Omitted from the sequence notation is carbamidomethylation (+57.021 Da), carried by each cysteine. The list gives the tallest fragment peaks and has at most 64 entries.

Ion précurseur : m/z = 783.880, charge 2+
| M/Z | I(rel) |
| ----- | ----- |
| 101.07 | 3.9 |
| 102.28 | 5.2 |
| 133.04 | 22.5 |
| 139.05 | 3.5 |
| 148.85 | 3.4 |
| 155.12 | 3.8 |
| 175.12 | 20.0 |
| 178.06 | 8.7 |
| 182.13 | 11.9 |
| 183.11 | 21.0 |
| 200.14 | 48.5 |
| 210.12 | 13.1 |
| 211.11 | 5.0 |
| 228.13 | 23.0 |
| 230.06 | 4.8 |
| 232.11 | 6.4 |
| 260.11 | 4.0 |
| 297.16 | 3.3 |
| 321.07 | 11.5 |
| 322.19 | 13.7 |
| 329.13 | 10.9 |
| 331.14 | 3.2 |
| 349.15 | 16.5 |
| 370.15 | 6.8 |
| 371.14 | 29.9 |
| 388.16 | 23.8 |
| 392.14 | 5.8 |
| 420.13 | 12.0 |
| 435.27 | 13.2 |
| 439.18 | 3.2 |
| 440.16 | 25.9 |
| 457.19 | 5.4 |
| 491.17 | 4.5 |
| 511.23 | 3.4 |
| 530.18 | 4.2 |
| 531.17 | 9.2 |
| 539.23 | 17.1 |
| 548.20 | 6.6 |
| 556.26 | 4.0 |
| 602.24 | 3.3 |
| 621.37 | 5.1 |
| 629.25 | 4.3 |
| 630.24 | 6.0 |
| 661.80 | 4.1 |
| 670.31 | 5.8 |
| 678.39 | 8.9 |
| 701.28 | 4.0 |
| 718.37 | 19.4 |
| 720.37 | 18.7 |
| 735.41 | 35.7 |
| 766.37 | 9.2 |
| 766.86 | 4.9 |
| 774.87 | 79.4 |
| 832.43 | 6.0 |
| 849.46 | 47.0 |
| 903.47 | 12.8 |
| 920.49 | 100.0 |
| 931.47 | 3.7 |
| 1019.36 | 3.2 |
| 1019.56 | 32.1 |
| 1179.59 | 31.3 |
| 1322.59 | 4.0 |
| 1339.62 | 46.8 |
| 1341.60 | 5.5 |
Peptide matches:
  QVCCVANGGSVLFR (prob. 0.99)
PTMs: only the fixed ones; Theoretical neutral mass: 1565.7443 Da; Intensity explained: 76%; Protein's organism: Marchantia polymorpha; Precursor neutral mass: 1565.745 Da
Assigned peaks: 175.12 -> y1, 322.19 -> y2, 435.27 -> y3, 621.37 -> y5, 678.39 -> y6, 735.41 -> y7, 849.46 -> y8, 920.49 -> y9, 1019.56 -> y10, 1179.59 -> y11, 1339.62 -> y12, 670.31 -> y12++, 228.13 -> b2, 388.16 -> b3, 548.20 -> b4, 832.43 -> y8-NH3, 903.47 -> y9-NH3, 1322.59 -> y12-NH3, 661.80 -> y12-NH3++, 210.12 -> b2-H2O, 211.11 -> b2-NH3, 370.15 -> b3-H2O, 371.14 -> b3-NH3, 530.18 -> b4-H2O, 531.17 -> b4-NH3, 629.25 -> b5-H2O, 630.24 -> b5-NH3, 701.28 -> b6-NH3, 101.07 -> a1, 200.14 -> a2, 774.87 -> prec-H2O++, 232.11 -> internal VC-CO, 260.11 -> internal VC, 321.07 -> internal CC, 331.14 -> internal CVA, 420.13 -> internal VCC, 491.17 -> internal CCVA, 133.04 -> C(cam) immonium

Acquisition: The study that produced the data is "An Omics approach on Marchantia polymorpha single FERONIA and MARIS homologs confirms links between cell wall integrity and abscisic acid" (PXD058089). The sample comes from Marchantia polymorpha. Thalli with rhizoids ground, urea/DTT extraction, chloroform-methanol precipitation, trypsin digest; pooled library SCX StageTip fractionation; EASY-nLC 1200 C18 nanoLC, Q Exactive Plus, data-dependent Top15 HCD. Recorded for this sample: run type: fraction series; material: thallus with rhizoids; pooled conditions: Tak-1, Tak-2, Mpfer-1, Mpmri-1; extract: strong cation exchange fractionation; fraction: SCX fraction 7. Enzyme used for proteolysis: trypsin. Spectra from Q Exactive Plus, fragmentation method HCD.